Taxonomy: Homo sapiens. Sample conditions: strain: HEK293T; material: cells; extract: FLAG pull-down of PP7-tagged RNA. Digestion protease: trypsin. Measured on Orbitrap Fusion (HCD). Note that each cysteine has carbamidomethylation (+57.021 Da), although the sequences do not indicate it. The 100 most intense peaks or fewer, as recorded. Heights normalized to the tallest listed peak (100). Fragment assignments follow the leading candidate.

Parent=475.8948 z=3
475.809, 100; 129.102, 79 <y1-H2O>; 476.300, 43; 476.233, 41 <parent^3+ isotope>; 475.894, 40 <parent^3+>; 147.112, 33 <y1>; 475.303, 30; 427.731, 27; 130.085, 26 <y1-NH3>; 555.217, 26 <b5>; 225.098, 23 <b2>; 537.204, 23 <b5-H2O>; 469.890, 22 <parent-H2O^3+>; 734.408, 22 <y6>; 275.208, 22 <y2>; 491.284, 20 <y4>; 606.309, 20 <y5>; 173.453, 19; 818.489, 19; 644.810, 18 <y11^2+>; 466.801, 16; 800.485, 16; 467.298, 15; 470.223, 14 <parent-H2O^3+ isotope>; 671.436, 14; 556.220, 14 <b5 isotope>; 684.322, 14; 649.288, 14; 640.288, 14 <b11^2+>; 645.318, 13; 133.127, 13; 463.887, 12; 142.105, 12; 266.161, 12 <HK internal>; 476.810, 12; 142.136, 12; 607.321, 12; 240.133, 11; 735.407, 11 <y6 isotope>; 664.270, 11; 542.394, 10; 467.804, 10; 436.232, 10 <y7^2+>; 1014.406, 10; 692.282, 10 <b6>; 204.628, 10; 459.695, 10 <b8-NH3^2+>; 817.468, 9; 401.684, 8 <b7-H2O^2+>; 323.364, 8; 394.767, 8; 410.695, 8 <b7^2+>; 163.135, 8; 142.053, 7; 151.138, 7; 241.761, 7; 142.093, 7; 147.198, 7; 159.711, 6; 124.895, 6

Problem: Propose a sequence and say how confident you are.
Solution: HSNSEHKDSEKK (0.99)

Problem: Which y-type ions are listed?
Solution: y1, y2, y4, y5, y6, y7 and y11.